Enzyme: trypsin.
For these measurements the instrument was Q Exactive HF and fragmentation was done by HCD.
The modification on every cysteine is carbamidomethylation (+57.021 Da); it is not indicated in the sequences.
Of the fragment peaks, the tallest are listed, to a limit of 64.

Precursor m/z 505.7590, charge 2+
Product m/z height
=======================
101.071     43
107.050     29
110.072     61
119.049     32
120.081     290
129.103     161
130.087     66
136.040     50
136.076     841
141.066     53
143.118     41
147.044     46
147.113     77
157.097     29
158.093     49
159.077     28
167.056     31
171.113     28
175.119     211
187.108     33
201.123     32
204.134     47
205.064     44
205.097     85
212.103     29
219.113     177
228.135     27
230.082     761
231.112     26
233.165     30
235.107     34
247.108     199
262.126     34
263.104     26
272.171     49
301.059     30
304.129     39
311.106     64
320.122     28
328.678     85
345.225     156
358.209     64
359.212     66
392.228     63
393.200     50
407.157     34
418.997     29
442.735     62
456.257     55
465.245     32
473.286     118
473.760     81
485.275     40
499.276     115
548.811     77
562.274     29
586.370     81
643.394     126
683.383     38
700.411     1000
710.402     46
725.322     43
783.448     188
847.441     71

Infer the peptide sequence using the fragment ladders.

The precursor at m/z 505.7590 with charge 2+ has a neutral mass of 1009.503 Da.

From a start of water plus a proton (19.018), the y ions read from the C-terminal end:
y1 175.119: +156.101 = R
y3 345.225: +170.106 = a gap that could be A + V, or G + L/I
y4 473.286: +128.061 = Q
y5 586.370: +113.084 = L/I
y6 643.394: +57.024 = G
y7 700.411: +57.017 = G
y8 847.441: +147.030 = M(+15.99)
The last y ion falls 163.07 short of MH+, which corresponds to Y

Sequence with mass gaps: YM[+15.9949]GGLQ[gap 170.106]R. Each L may be isoleucine.

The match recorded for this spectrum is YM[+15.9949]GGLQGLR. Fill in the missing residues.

GL weighs 170.106, for the gap of 170.106.
Its calculated mass is 1009.502 Da, and the precursor gives 1009.503.

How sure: 0.99
What each peak is: 175.119 y1 | 345.225 y3 | 473.286 y4 | 586.370 y5 | 643.394 y6 | 700.411 y7 | 847.441 y8 | 311.106 b2 | 158.093 y1-17 | 456.257 y4-17 | 683.383 y7-17 | 783.448 y8-64 | 247.108 b2-64 | 304.129 b3-64 | 473.760 precursor-64^2+ | 143.118 int. GL-28 | 171.113 int. GL | 205.064 int. M[+15.9949]G | 228.135 int. GGL | 101.071 immonium Q | 136.076 immonium Y